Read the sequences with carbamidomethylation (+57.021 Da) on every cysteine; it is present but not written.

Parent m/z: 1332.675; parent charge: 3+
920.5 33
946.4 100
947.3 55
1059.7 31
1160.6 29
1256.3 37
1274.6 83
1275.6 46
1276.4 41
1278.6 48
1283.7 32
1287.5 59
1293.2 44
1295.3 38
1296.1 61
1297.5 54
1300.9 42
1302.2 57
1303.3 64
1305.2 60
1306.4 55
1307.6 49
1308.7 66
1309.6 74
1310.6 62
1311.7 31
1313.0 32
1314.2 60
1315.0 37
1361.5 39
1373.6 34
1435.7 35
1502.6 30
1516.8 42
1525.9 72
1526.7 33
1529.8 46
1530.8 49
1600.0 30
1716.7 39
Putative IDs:
1) LLAHLGFSVPEESIETVQDDVSQQVNTLGLEDNIASK (0.60)
Precursor neutral mass: 3995.003 Da
Fragment ions:
  946.4 y9
  1059.7 y10
  1160.6 y11
  1274.6 y12
  1373.6 y13
  1716.7 y16
  1308.7 y24^2
  1529.8 y28^2
  1295.3 y36^3
  1525.9 b28^2
  947.3 y9 iso1
  1275.6 y12 iso1

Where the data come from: For digestion, trypsin was used. Fragmented using CID. Fragment m/z values are accurate only to about 0.5.